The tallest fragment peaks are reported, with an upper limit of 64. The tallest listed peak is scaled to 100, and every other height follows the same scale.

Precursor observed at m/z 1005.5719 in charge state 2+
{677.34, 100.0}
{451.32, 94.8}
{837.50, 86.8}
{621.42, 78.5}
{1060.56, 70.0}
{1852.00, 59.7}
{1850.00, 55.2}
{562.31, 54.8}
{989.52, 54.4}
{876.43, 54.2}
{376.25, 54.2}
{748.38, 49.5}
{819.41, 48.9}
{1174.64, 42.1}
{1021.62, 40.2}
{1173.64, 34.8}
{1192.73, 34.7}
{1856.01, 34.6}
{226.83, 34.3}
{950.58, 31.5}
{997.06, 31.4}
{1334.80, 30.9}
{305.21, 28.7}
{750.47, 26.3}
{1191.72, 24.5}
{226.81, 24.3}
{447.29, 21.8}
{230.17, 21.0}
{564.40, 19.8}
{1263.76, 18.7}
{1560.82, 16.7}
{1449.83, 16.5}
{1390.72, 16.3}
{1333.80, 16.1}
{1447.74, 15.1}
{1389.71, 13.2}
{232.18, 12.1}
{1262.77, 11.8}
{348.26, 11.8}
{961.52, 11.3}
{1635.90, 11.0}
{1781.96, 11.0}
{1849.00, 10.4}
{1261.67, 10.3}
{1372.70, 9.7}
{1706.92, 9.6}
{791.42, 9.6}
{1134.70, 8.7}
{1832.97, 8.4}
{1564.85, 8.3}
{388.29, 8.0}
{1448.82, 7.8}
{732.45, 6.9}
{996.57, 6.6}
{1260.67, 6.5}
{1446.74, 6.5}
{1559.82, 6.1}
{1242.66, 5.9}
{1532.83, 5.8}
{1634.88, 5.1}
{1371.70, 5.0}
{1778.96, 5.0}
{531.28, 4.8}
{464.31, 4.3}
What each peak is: [(451.32, "y1"), (564.40, "y2"), (621.42, "y3"), (750.47, "y4"), (837.50, "y5"), (950.58, "y6"), (1021.62, "y7"), (1134.70, "y8"), (1191.72, "y9"), (1262.77, "y10"), (1333.80, "y11"), (1448.82, "y12"), (1634.88, "y14"), (376.25, "b1"), (447.29, "b2"), (562.31, "b3"), (677.34, "b4"), (748.38, "b5"), (819.41, "b6"), (876.43, "b7"), (989.52, "b8"), (1060.56, "b9"), (1173.64, "b10"), (1260.67, "b11"), (1389.71, "b12"), (1446.74, "b13"), (1559.82, "b14"), (732.45, "y4-H2O"), (1242.66, "b11-H2O"), (1371.70, "b12-H2O"), (348.26, "a1"), (791.42, "a6"), (961.52, "a8"), (996.57, "parent-H2O^2"), (997.06, "parent-NH3^2"), (305.21, "cleaved tag"), (1174.64, "b10 iso1"), (1192.73, "y9 iso1"), (1390.72, "b12 iso1")]
Putative peptide: (tmtpro)-AADDAAGLAISEGLK(tmtpro) [99%]
Modified residues: a TMTpro tag on the N-terminus and a TMTpro tag on K15
Chemical formula: C75[13C]14H150N18[15N]4O29
Calculated monoisotopic mass: 2009.1290 Da
Error: +0.1 ppm
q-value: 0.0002
Protein match: Flagellin (hag, Q6MI33)
Residues: 41-55
Order not shown by the fragments: none

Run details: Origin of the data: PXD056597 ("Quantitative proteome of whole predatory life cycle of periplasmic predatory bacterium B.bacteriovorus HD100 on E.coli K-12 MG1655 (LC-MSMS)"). Material from Bdellovibrio bacteriovorus HD100 was analysed. Experimental condition: strain: HD100 and K-12 MG1655; material: cell pellet; genotype: wild type; medium: Ca/HEPES buffer. The peptides come from proteins digested with trypsin. Acquired on Orbitrap Fusion Lumos.